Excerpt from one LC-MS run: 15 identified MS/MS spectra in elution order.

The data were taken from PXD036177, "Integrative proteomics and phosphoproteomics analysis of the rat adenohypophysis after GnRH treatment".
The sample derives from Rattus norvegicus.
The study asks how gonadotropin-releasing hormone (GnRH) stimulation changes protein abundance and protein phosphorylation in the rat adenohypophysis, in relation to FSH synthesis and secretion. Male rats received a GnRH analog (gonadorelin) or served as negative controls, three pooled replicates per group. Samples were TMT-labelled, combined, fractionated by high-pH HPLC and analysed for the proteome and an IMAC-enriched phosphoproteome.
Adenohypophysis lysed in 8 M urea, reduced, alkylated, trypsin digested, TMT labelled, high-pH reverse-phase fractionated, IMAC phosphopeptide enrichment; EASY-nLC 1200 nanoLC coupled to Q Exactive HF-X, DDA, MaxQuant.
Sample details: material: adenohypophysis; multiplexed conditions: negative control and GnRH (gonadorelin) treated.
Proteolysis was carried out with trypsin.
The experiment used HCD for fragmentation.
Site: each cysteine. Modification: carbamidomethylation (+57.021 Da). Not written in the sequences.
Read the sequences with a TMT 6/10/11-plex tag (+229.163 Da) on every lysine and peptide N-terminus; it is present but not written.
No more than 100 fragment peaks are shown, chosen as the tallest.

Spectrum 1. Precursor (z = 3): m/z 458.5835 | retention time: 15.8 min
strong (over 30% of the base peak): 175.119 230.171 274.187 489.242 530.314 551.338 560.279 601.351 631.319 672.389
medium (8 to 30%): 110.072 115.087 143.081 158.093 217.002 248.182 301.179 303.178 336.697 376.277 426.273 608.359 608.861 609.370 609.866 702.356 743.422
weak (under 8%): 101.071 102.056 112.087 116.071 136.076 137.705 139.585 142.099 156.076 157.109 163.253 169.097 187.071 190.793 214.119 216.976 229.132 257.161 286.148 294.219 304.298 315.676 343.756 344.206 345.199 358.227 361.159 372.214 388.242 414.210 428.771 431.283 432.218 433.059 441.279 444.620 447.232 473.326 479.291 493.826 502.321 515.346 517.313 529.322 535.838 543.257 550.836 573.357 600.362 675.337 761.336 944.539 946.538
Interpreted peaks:
175.119  y1 +R
303.178  y3 +GA
432.218  y4 +E
489.242  y5 +G
560.279  y6 +A
631.319  y7 +A
702.356  y8 +A
388.242  b2 +GT
530.314  b4 +AA
601.351  b5 +A
672.389  b6 +A
743.422  b7 +A
157.109  y1-H2O
158.093  y1-NH3
229.132  y2-NH3
286.148  y3-NH3
414.210  y4-H2O
543.257  y6-NH3
431.283  a3
502.321  a4
573.357  a5
115.087  AA-CO internal
143.081  AA internal
187.071  GE internal
214.119  AAA internal
102.056  Imm-E
112.087  Imm-R-NH3
230.171  tag ion
Match: GTAAAAAAAGEGAR (0.99)
Cleavages seen: 10 of 13

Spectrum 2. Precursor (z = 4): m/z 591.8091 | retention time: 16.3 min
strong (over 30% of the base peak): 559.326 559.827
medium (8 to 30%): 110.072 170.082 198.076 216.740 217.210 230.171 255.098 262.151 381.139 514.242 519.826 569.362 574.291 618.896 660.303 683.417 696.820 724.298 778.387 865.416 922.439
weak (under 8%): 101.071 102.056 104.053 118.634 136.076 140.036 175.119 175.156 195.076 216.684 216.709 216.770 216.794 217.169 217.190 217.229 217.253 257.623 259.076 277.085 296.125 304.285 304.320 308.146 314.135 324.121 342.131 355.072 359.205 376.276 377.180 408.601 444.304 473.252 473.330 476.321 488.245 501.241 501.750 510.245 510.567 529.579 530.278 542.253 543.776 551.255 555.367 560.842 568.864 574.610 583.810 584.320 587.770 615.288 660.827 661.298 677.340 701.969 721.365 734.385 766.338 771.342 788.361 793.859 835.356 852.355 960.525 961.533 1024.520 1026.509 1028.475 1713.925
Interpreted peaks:
175.119  y1 +R
724.298  y6
852.355  y7 +Q
519.826  b6²⁺
569.362  b7²⁺ +V
618.896  b8²⁺ +V
683.417  b9²⁺ +E
359.205  y3-CH4SO
488.245  y4-CH4SO
560.842  b7-NH3²⁺
101.071  Imm-Q
102.056  Imm-E
104.053  Imm-M
110.072  Imm-H
230.171  tag ion
Match: KIHGGSVVEM(ox)QGDEM(ox)TR (0.90)
Cleavages seen: 7 of 16

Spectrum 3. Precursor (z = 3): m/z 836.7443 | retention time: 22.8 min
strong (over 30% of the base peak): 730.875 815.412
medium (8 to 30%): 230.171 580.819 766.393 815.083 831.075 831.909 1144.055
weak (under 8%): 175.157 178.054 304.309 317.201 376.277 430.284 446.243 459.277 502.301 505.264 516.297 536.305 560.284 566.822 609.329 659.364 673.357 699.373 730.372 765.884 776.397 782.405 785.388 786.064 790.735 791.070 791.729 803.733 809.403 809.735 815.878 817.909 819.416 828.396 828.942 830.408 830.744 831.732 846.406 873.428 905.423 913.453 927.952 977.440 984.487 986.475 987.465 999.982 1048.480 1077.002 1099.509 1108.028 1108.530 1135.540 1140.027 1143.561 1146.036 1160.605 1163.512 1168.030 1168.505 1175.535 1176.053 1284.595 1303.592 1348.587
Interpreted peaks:
376.277  y1 +K
536.305  y2 +C
699.373  y3 +Y
846.406  y4 +M(ox)
977.440  y5 +M
1048.480  y6 +A
1163.512  y7 +D
1348.587  y9 +GQ
317.201  b1 +S
446.243  b2 +E
560.284  b3 +N
459.277  b4²⁺ +K
516.297  b5²⁺ +N
580.819  b6²⁺ +E
609.329  b7²⁺ +G
673.357  b8²⁺ +Q
730.875  b9²⁺ +D
766.393  b10²⁺ +A
831.909  b11²⁺ +M
905.423  b12²⁺ +M(ox)
782.405  y4-CH4SO
828.396  y4-H2O
984.487  y6-CH4SO
1099.509  y7-CH4SO
1284.595  y9-CH4SO
815.412  prec-CH4SO³⁺
830.744  prec-H2O³⁺
831.075  prec-NH3³⁺
230.171  tag ion
Match: SENKNEGQDAMM(ox)YCK (0.95)
Cleavages seen: 14 of 14

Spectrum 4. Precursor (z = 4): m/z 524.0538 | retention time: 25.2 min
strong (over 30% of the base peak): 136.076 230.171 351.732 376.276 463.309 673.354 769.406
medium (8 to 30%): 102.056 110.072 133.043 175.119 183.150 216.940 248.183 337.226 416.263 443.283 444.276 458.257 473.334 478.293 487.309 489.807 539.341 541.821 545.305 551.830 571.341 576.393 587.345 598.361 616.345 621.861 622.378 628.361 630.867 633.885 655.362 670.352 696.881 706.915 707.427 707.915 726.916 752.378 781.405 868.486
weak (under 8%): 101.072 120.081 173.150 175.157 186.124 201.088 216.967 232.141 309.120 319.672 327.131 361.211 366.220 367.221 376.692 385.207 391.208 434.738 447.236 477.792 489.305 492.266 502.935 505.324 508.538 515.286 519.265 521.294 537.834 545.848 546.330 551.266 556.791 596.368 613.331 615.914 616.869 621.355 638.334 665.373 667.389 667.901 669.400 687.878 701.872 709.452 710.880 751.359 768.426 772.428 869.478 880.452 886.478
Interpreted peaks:
376.276  y1 +K
463.309  y2 +S
576.393  y3 +L
337.226  y4²⁺ +P
487.309  b5²⁺
551.830  b6²⁺ +E
587.345  b7²⁺ +A
630.867  b8²⁺ +S
710.880  b9²⁺ +C
621.861  b8-H2O²⁺
701.872  b9-H2O²⁺
102.056  Imm-E
133.043  Imm-C(cam)
230.171  tag ion
Match: KPTSTEASCPLSK (0.99)
Cleavages seen: 8 of 12

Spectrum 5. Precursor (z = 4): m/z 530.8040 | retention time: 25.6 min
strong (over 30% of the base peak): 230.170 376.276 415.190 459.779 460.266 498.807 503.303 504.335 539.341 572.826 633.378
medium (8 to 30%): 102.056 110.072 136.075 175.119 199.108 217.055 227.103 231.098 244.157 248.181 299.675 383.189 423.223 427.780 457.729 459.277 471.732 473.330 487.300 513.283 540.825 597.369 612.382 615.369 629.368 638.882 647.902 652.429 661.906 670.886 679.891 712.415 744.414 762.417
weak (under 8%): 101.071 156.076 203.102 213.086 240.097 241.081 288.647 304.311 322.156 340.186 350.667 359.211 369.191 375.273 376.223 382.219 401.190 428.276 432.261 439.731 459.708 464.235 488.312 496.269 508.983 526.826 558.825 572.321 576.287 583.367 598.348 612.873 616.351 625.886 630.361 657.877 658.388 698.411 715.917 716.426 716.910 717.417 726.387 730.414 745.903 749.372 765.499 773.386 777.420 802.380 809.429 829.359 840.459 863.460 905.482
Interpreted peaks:
376.276  y1 +K
504.335  y2 +Q
633.378  y3 +E
762.417  y4 +E
863.460  y5 +T
464.235  b2 +M(ox)S
459.779  b4²⁺ +PK
572.826  b6²⁺ +PE
629.368  b7²⁺ +L
679.891  b8²⁺ +T
744.414  b9²⁺ +E
244.157  y2-NH3²⁺
615.369  y3-H2O
616.351  y3-NH3
670.886  b8-H2O²⁺
340.186  PEL internal
101.071  Imm-Q
102.056  Imm-E
230.170  tag ion
Match: M(ox)SPKPELTEEQK (0.99)
Cleavages seen: 8 of 11

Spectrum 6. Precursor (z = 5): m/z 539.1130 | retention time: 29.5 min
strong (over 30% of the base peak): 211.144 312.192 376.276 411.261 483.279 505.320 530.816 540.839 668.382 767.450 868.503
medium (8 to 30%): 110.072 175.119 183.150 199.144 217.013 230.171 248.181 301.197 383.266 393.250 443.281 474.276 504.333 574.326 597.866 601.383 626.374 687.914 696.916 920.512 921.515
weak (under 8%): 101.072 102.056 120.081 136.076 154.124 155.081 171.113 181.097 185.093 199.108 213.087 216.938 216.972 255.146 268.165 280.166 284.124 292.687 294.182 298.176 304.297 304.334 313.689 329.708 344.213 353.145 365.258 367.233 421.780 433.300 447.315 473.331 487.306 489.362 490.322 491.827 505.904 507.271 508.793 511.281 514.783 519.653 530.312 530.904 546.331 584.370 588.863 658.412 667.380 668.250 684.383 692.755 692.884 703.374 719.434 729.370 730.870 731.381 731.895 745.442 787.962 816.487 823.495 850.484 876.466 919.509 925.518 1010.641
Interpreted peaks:
376.276  y1 +K
504.333  y2 +Q
601.383  y3 +P
301.197  y3²⁺
658.412  y4 +G
329.708  y4²⁺
745.442  y5 +S
816.487  y6 +A
514.783  y8²⁺ +PD
421.780  b4²⁺
1010.641  b6 +PA
597.866  b8²⁺ +PS
696.916  b10²⁺ +PT
487.306  y2-NH3
292.687  y3-NH3²⁺
588.863  b8-H2O²⁺
687.914  b10-H2O²⁺
787.962  b12-H2O²⁺
823.495  b13-H2O²⁺
101.072  Imm-Q
230.171  tag ion
Match: AKPSPAPSPTISAPDASGPQK (0.99)
Cleavages seen: 11 of 20

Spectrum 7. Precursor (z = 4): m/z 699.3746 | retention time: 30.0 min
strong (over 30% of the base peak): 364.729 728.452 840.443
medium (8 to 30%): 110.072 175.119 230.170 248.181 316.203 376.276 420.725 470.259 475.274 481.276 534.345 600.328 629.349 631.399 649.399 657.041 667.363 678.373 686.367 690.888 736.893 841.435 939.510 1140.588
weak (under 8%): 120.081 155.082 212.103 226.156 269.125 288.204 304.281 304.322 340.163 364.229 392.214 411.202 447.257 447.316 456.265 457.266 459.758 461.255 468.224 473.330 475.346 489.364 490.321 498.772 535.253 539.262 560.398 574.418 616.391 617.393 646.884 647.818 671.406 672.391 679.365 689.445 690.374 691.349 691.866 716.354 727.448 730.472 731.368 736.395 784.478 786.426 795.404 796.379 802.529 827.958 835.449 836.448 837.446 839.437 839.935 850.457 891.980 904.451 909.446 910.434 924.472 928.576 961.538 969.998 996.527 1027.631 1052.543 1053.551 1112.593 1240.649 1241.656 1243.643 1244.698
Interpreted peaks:
376.276  y1 +K
447.316  y2 +A
534.345  y3 +S
631.399  y4 +P
316.203  y4²⁺
728.452  y5 +P
364.729  y5²⁺
928.576  y7 +SL
1244.698  y11
827.958  y17²⁺
475.274  b3 +TGS
629.349  b5 +PG
686.367  b6 +G
840.443  b8 +PG
939.510  b9 +V
996.527  b10 +G
1053.551  b11 +G
1140.588  b12 +S
457.266  b3-H2O
1112.593  a12
155.082  PG internal
212.103  PGG internal
269.125  GGPG internal
340.163  PGGGA internal
411.202  PGGGAA internal
230.170  tag ion
Match: TGSPGGPGVGGSPGGGAAGASTSLPPSAK (0.99)
Cleavages seen: 15 of 28

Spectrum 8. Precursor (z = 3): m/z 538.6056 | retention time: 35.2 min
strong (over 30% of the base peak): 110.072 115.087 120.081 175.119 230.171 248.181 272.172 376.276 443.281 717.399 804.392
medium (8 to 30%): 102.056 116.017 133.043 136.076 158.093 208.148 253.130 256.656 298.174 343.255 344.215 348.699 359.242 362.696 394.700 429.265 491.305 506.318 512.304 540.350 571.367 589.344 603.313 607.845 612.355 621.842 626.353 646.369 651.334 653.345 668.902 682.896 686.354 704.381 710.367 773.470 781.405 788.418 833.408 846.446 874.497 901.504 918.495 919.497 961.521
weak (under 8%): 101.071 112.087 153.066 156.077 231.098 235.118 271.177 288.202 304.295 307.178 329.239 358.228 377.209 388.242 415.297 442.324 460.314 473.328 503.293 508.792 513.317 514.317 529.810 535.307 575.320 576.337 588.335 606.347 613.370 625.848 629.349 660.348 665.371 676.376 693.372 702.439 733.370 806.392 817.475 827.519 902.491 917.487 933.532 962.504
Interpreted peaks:
175.119  y1 +R
288.202  y2 +I
359.242  y3 +A
653.345  y5 +M(ox)F
710.367  y6 +G
781.405  y7 +A
344.215  b1 +N
443.281  b2 +V
603.313  b3 +C
833.408  b5 +TE
158.093  y1-NH3
271.177  y2-NH3
589.344  y5-CH4SO
646.369  y6-CH4SO
846.446  y8-CH4SO
686.354  b4-H2O
575.320  a3
102.056  Imm-E
112.087  Imm-R-NH3
120.081  Imm-F
133.043  Imm-C(cam)
230.171  tag ion
Match: NVCTEAGM(ox)FAIR (0.99)
Cleavages seen: 9 of 11

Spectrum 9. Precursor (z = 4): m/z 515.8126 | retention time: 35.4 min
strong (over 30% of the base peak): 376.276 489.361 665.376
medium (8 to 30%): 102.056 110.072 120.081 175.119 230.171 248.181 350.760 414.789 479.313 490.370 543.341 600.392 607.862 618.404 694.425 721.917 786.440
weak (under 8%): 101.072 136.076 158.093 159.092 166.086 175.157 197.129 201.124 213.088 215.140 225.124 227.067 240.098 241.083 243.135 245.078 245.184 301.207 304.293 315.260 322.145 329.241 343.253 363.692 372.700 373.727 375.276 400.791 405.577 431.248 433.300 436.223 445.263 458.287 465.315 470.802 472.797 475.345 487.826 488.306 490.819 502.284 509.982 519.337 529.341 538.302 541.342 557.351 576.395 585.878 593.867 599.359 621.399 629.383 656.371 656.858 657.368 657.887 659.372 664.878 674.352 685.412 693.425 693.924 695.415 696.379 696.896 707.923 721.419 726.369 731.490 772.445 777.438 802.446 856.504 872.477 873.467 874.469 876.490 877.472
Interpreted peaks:
376.276  y1 +K
489.361  y2 +L
245.184  y2²⁺
618.404  y3 +E
731.490  y4 +L
343.253  b1 +L
350.760  b2²⁺ +K
414.789  b3²⁺ +Q
479.313  b4²⁺ +E
543.341  b5²⁺ +Q
607.862  b6²⁺ +E
665.376  b7²⁺ +D
721.917  b8²⁺ +L
786.440  b9²⁺ +E
600.392  y3-H2O
470.802  b4-NH3²⁺
656.371  b7-H2O²⁺
656.858  b7-NH3²⁺
777.438  b9-H2O²⁺
315.260  a1
215.140  LE-CO internal
225.124  LE-H2O internal
227.067  ED-H2O internal
243.135  LE internal
245.078  ED internal
101.072  Imm-Q
102.056  Imm-E
230.171  tag ion
Match: LKQEQEDLELK (0.99)
Cleavages seen: 10 of 10

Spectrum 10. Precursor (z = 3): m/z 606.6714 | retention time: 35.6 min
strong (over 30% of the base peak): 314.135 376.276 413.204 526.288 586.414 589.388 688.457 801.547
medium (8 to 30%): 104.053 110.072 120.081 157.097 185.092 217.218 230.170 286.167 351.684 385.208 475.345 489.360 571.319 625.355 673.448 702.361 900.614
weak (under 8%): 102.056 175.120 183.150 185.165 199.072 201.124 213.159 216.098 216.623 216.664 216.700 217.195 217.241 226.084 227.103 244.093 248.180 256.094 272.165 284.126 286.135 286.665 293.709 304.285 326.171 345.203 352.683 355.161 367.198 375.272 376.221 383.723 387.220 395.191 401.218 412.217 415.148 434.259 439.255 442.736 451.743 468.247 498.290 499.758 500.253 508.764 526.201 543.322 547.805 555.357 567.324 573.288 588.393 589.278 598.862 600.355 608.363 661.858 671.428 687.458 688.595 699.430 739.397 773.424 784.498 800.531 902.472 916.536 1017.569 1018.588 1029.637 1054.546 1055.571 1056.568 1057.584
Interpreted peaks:
376.276  y1 +K
489.360  y2 +L
586.414  y3 +P
293.709  y3²⁺
673.448  y4 +S
916.536  y6 +NE
1017.569  y7 +T
434.259  b2 +GF
571.319  b3 +H
286.167  b3²⁺
702.361  b4 +M
351.684  b4²⁺
401.218  b5²⁺ +V
902.472  b6 +T
451.743  b6²⁺
508.764  b7²⁺ +N
573.288  b8²⁺ +E
442.736  b6-H2O²⁺
499.758  b7-H2O²⁺
500.253  b7-NH3²⁺
543.322  a3
314.135  ESP internal
102.056  Imm-E
104.053  Imm-M
110.072  Imm-H
120.081  Imm-F
230.170  tag ion
Match: GFHMVTNESPLK (0.99)
Cleavages seen: 10 of 11

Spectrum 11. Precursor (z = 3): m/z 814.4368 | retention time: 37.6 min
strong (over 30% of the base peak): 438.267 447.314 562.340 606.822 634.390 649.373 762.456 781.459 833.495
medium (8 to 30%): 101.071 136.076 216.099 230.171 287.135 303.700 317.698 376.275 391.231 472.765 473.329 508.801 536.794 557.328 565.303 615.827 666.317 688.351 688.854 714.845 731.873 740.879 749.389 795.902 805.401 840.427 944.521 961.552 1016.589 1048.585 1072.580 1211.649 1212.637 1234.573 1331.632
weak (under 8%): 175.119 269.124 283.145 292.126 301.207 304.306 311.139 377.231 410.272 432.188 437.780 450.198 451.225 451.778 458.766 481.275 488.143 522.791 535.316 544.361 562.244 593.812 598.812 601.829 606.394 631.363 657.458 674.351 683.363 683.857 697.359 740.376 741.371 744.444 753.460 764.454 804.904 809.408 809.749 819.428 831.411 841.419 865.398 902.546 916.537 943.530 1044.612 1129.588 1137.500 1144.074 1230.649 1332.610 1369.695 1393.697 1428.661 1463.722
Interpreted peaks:
376.275  y1 +K
447.314  y2 +A
562.340  y3 +D
649.373  y4 +S
762.456  y5 +L
833.495  y6 +A
961.552  y7 +Q
481.275  y7²⁺
1048.585  y8 +S
1211.649  y9 +Y
749.389  y12²⁺ +QGT
301.207  b1 +A
438.267  b2 +H
535.316  b3 +P
634.390  b4 +V
317.698  b4²⁺
781.459  b5 +F
391.231  b5²⁺
944.521  b6 +Y
472.765  b6²⁺
1072.580  b7 +Q
536.794  b7²⁺
565.303  b8²⁺ +G
1230.649  b9 +T
615.827  b9²⁺
697.359  b10²⁺ +Y
740.879  b11²⁺ +S
804.904  b12²⁺ +Q
840.427  b13²⁺ +A
631.363  y4-H2O
744.444  y5-H2O
1212.637  b9-H2O
606.822  b9-H2O²⁺
688.351  b10-H2O²⁺
1463.722  b11-NH3
731.873  b11-H2O²⁺
795.902  b12-H2O²⁺
831.411  b13-H2O²⁺
410.272  a2
606.394  a4
753.460  a5
216.099  SQ internal
269.124  QGT-H2O internal
283.145  FY-CO internal
287.135  QGT internal
311.139  FY internal
450.198  YQGT internal
101.071  Imm-Q
136.076  Imm-Y
230.171  tag ion
688.854  b10-H2O²⁺ M+1
805.401  b12²⁺ M+1
Match: AHPVFYQGTYSQALSDAK (0.99)
Cleavages seen: 17 of 17

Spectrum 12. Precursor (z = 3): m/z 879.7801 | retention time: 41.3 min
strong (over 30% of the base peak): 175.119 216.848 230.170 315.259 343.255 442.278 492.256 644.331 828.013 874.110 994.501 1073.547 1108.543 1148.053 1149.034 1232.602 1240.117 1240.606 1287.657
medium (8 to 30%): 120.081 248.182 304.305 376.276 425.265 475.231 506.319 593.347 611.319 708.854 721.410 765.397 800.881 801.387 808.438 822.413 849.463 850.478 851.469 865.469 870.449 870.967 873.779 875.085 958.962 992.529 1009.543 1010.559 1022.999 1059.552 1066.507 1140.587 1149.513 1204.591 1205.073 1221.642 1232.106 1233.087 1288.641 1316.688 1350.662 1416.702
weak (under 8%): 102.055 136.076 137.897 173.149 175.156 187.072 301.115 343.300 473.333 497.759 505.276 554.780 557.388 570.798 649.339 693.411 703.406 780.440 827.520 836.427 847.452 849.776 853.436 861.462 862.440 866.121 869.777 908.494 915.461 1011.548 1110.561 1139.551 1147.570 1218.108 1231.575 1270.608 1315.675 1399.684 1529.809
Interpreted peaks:
175.119  y1 +R
492.256  y4 +PGY
425.265  y5²⁺ +K
1009.543  y6 +C
505.276  y6²⁺
1140.587  y7 +M
570.798  y7²⁺
1287.657  y8 +F
644.331  y8²⁺
1416.702  y9 +E
708.854  y9²⁺
1529.809  y10 +I
765.397  y10²⁺
822.413  y11²⁺ +N
915.461  y13²⁺ +GE
958.962  y14²⁺ +S
1022.999  y15²⁺ +Q
1066.507  y16²⁺ +S
1148.053  y17²⁺ +Y
343.255  b1 +I
506.319  b2 +Y
593.347  b3 +S
721.410  b4 +Q
808.438  b5 +S
865.469  b6 +G
994.501  b7 +E
1108.543  b8 +N
1221.642  b9 +I
1350.662  b10 +E
1073.547  b14²⁺
1232.106  b17²⁺ +PGY
475.231  y4-NH3
992.529  y6-NH3
1270.608  y8-NH3
1399.684  y9-NH3
703.406  b4-H2O
847.452  b6-H2O
1204.591  b9-NH3
315.259  a1
693.411  a4
873.779  prec-H2O³⁺
874.110  prec-NH3³⁺
187.072  GE internal
301.115  GEN internal
649.339  MCK internal
102.055  Imm-E
120.081  Imm-F
136.076  Imm-Y
230.170  tag ion
1232.602  b17²⁺ M+1
Match: IYSQSGENIEFMCKPGYR (0.99)
Cleavages seen: 15 of 17

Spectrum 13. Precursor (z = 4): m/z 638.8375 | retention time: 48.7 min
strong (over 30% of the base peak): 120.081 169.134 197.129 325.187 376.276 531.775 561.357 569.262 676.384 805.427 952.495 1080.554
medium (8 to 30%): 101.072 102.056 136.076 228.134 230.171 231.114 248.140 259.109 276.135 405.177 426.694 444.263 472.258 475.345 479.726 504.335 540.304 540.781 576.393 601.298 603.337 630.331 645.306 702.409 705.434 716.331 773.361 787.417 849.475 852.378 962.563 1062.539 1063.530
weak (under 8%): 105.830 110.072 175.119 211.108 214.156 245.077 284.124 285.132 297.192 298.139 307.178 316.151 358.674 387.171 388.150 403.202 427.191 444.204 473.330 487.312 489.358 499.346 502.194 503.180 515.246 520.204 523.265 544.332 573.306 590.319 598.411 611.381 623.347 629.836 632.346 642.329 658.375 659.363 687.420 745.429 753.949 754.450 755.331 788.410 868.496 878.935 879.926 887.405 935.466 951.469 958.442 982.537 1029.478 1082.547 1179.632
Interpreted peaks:
376.276  y1 +K
475.345  y2 +V
576.393  y3 +T
705.434  y4 +E
868.496  y5 +Y
982.537  y6 +N
645.306  b4
773.361  b6 +AG
887.405  b7 +N
958.442  b8 +A
1029.478  b9 +A
687.420  y4-H2O
102.056  Imm-E
136.076  Imm-Y
230.171  tag ion
Match: ADNDAGNAAIDSLLNYETVK (0.90)
Cleavages seen: 11 of 19

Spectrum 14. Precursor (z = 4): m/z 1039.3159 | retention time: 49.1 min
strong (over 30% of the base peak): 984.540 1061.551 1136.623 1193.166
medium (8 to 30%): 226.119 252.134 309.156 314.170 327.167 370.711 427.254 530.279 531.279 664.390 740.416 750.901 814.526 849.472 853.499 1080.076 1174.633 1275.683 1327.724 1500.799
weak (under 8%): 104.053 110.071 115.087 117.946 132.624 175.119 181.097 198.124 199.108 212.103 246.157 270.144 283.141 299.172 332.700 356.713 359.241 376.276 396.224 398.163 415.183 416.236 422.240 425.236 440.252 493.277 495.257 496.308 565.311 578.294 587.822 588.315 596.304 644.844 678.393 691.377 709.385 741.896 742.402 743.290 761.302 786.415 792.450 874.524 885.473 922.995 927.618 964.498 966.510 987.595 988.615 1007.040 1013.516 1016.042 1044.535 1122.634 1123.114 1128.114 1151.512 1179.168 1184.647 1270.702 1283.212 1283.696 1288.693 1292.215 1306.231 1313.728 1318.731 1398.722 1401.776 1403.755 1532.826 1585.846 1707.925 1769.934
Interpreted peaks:
175.119  y1 +R
246.157  y2 +A
359.241  y3 +L
664.390  y6 +PAH
332.700  y6²⁺
792.450  y7 +Q
849.472  y8 +G
425.236  y8²⁺
964.498  y9 +D
1061.551  y10 +P
531.279  y10²⁺
1174.633  y11 +L
587.822  y11²⁺
1275.683  y12 +T
1403.755  y13 +Q
1500.799  y14 +P
750.901  y14²⁺
786.415  y15²⁺ +A
1769.934  y17 +PT
885.473  y17²⁺
1585.846  y30²⁺
416.236  b2 +AD
530.279  b3 +N
740.416  b5 +PL
853.499  b6 +L
984.540  b7 +M
1398.722  b11
1707.925  b14 +PLV
922.995  b15²⁺ +H
966.510  b16²⁺ +S
1016.042  b17²⁺ +V
1080.076  b18²⁺ +Q
1136.623  b19²⁺ +L
1193.166  b20²⁺ +L
1292.215  b22²⁺ +PT
1327.724  b23²⁺ +A
1044.535  y10-NH3
741.896  y14-H2O²⁺
1007.040  b17-H2O²⁺
1128.114  b19-NH3²⁺
1184.647  b20-NH3²⁺
1283.212  b22-H2O²⁺
1283.696  b22-NH3²⁺
1318.731  b23-H2O²⁺
181.097  PT-H2O internal
198.124  PQ-CO internal
199.108  PT internal
212.103  NP internal
226.119  PQ internal
252.134  PTA-H2O internal
270.144  PTA internal
283.141  GQP internal
309.156  PQT-H2O internal
327.167  PQT internal
415.183  PSTE internal
440.252  PQTL internal
495.257  PTAPQ internal
596.304  PTAPQT internal
104.053  Imm-M
110.071  Imm-H
742.402  y14-H2O²⁺ M+1
Match: ADNPLLMPSTEPLVHSVQLLPTAPQTLPDGQPAHLAR (0.99)
Cleavages seen: 26 of 36

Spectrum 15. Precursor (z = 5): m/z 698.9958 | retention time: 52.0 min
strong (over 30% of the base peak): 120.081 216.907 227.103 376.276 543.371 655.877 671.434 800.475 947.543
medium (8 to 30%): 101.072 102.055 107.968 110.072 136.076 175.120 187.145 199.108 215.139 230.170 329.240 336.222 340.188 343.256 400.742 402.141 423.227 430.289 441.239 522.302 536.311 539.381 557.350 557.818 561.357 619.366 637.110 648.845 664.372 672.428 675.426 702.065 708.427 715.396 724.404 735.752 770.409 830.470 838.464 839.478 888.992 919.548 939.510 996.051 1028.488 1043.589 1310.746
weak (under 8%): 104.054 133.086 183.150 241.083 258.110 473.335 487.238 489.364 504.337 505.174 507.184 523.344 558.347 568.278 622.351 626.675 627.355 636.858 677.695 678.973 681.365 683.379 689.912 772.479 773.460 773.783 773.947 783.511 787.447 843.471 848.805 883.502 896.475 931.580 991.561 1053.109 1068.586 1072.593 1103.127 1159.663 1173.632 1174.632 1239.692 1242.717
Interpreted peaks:
376.276  y1 +K
504.337  y2 +Q
561.357  y3 +G
708.427  y4 +F
1043.589  y7 +PTH
522.302  y7²⁺
557.818  y8²⁺ +A
1310.746  y10 +PV
655.877  y10²⁺
724.404  y11²⁺ +H
773.947  y12²⁺ +V
838.464  y13²⁺ +E
888.992  y14²⁺ +T
939.510  y15²⁺ +T
626.675  y15³⁺
996.051  y16²⁺ +L
664.372  y16³⁺
702.065  y17³⁺ +I
1103.127  y18²⁺ +T
735.752  y18³⁺
1159.663  y19²⁺ +I
848.805  y21³⁺ +PE
430.289  b2 +SI
543.371  b3 +I
671.434  b4 +Q
800.475  b5 +E
947.543  b6 +F
1173.632  b8 +PE
715.396  y11-H2O²⁺
772.479  a5
919.548  a6
187.145  IT-CO internal
199.108  PT internal
215.139  IT internal
227.103  PE internal
258.110  QE internal
340.188  PEI internal
441.239  PEIT internal
101.072  Imm-Q
102.055  Imm-E
110.072  Imm-H
120.081  Imm-F
230.170  tag ion
1174.632  b8 M+1
Match: SIIQEFPEITILTTEVHPVAPTHFGQK (0.99)
Cleavages seen: 21 of 26